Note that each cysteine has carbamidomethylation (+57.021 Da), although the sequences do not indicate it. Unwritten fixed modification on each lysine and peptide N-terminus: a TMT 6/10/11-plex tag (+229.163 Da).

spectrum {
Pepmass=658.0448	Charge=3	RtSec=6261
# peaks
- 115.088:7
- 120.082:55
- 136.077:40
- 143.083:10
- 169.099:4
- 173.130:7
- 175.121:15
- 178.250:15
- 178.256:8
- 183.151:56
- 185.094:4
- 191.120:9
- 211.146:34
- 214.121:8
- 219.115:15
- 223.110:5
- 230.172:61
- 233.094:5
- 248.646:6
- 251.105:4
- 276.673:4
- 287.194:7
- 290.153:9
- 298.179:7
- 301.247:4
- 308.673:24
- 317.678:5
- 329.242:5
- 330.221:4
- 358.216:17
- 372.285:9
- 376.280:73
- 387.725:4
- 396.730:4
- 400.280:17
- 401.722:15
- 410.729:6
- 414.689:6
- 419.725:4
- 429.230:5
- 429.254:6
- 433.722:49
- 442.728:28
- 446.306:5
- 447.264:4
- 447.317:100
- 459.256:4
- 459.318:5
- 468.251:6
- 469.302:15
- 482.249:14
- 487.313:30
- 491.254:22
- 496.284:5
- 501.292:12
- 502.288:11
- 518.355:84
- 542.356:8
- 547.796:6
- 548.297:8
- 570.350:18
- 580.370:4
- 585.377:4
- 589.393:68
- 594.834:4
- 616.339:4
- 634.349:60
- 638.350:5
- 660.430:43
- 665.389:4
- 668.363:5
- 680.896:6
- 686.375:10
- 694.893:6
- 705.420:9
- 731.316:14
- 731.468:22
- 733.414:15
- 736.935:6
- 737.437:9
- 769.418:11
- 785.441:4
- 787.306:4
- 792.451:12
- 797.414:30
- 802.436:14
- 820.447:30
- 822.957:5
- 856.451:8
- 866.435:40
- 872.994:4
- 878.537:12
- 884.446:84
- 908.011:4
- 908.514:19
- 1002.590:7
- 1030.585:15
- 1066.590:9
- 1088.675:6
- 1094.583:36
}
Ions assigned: y1 +K = 376.280, y2 +A = 447.317, y3 +A = 518.355, y4 +A = 589.393, y5 +A = 660.430, y6 +A = 731.468, y7 +F = 878.537, y9 +PL = 1088.675, b1 +G = 287.194, b2 +I = 400.280, b3 +S = 487.313, b4 +M[Oxidation] = 634.349, b5 +Y = 797.414, b6 +S = 884.446, b8 +PL = 1094.583, b3-H2O = 469.302, b4-CH4SO = 570.350, b4-H2O = 616.339, b5-CH4SO = 733.414, b6-CH4SO = 820.447, b6-H2O = 866.435, b8-CH4SO = 1030.585, a2 = 372.285, a3 = 459.318, a5 = 769.418, a6 = 856.451, a8 = 1066.590, internal AA-CO = 115.088, internal AA = 143.083, internal PL-CO = 183.151, internal SP = 185.094, internal FA-CO = 191.120, internal PL = 211.146, internal AAA = 214.121, internal FA = 219.115, internal YS-CO = 223.110, internal YS-H2O = 233.094, internal YS = 251.105, internal FAA = 290.153, internal SPL = 298.179, internal PLF = 358.216, internal PLFA = 429.254, immonium F = 120.082, immonium Y = 136.077, whole tag = 230.172
Sequences that fit: {"GISM[Oxidation]YSPLFAAAAAK": 0.99}
Modifications: oxidation on M4 | Molecular formula: C85[13C]8H148N18[15N]2O24S | Error: +11.2 ppm | Explained intensity: 71% | Backbone bonds with an ion: 13 of 14 | From protein: Chromosome segregation ATPase-like protein (Dhaf_2035, B8FRF7) | Location: 1254-1268 | Residues whose order the peaks leave open: P7-L8

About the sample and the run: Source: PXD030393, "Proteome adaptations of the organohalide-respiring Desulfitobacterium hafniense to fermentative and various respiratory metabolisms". The analysed material came from Desulfitobacterium hafniense DCB-2. Sample details: strain: DCB-2; material: cells; extract: OFF-Gel peptide fraction; fraction: 12. Protease for the digest: trypsin. Which instrument and fragmentation? Orbitrap Fusion Lumos and HCD.